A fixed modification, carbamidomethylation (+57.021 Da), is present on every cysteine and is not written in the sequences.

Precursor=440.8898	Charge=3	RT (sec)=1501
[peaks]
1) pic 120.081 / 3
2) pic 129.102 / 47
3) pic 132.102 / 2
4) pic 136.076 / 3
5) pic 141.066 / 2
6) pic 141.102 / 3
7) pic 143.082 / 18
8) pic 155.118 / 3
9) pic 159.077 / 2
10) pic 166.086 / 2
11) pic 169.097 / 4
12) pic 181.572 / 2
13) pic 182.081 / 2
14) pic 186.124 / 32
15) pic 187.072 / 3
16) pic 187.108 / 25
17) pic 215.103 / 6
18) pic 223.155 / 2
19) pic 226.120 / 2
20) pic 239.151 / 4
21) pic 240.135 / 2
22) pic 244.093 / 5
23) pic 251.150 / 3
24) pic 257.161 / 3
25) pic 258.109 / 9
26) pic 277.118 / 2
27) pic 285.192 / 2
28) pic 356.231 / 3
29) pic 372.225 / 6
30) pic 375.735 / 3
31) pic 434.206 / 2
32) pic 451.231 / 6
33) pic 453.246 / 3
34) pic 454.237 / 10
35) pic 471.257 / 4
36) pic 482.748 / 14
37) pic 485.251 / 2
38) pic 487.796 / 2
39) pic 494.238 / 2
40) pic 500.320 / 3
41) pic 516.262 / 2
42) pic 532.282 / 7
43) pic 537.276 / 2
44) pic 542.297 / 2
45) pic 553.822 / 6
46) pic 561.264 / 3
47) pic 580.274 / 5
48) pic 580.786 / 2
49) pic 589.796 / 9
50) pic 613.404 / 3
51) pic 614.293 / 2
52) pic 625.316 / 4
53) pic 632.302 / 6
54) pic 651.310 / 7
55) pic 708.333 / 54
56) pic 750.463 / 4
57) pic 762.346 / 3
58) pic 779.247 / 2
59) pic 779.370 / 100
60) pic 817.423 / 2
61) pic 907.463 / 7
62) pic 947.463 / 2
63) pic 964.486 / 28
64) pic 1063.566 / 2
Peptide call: AADVGKAGAEREF
Confidence: confident, 99%
Molecular formula: C56H89N17O20
Calculated mass: 1319.6470 Da
Share of listed intensity explained: 72%
Protein: ADP/ATP translocase 2 (SLC25A5, P05141)
Organism: Homo sapiens
Measured neutral mass: 1319.648 Da
Explained peaks:
- 166.086: y1
- 451.231: y3
- 226.120: y3^2+
- 580.274: y4
- 651.310: y5
- 708.333: y6
- 779.370: y7
- 907.463: y8
- 454.237: y8^2+
- 964.486: y9
- 482.748: y9^2+
- 532.282: y10^2+
- 589.796: y11^2+
- 625.316: y12^2+
- 143.082: b2
- 258.109: b3
- 542.297: b6
- 277.118: y2-H2O
- 434.206: y3-NH3
- 762.346: y7-NH3
- 947.463: y9-NH3
- 580.786: y11-H2O^2+
- 159.077: internal AD-CO
- 186.124: internal GK
- 187.072: internal AD
- 187.108: internal DV-CO
- 215.103: internal DV
- 257.161: internal GKA
- 285.192: internal VGK
- 356.231: internal VGKA
- 120.081: imm(F)

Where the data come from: Sample origin: Homo sapiens. For digestion, chymotrypsin was used. The measurements used Orbitrap Eclipse as the mass spectrometer and HCD for fragmentation.